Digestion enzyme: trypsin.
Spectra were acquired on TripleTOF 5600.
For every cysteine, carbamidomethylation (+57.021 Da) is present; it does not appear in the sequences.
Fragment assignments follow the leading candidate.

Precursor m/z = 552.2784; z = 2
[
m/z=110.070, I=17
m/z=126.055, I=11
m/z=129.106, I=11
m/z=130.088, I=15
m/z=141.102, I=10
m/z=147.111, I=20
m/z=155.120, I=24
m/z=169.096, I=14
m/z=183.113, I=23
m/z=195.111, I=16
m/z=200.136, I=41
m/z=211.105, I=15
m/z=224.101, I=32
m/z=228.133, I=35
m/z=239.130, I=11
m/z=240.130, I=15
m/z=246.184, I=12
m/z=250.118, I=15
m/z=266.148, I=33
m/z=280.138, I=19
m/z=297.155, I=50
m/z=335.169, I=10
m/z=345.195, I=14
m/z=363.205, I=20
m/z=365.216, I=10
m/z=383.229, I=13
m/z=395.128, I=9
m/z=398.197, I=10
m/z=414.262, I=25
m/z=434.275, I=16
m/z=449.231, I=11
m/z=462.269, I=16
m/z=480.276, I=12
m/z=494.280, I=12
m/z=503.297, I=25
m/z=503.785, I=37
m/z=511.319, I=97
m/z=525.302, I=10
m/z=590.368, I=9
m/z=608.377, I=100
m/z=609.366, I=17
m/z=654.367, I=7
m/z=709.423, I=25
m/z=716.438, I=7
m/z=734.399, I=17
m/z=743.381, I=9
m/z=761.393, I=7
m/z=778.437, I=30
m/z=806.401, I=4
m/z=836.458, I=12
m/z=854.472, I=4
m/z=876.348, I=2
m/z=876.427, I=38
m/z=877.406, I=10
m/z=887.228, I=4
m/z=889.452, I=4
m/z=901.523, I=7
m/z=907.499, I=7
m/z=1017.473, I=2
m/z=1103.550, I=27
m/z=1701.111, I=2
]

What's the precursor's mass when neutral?
Applying (m/z − 1.00728) × 2 yields 1102.542 Da.

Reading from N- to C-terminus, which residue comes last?
K, lysine.

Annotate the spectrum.
130.088 [y1-NH3+], 141.102 [int PA-CO], 147.111 [y1+], 169.096 [int PA], 195.111 [int PP], 200.136 [a2+], 211.105 [b2-NH3+], 228.133 [b2+], 246.184 [y2+], 266.148 [int PPA], 297.155 [b3-H3PO4+], 365.216 [int PPAV], 395.128 [b3+], 398.197 [b4-H3PO4+], 462.269 [int PPPAV], 503.297 [parent-H3PO4++], 511.319 [y5+], 608.377 [y6+], 709.423 [y7+], 778.437 [y8-H3PO4+], 876.427 [y8+], 1103.550 [parent+]

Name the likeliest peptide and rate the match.
NLS[Phospho]TPPPAVK, probability 99%

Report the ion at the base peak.
The m/z 608.377 peak is y6+, meaning the last 6 residues (PPPAVK), charge 1+.

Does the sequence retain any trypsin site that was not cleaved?
None were missed.

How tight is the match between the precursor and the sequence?
Theory gives m/z 552.2785; the error is then -0.1 ppm.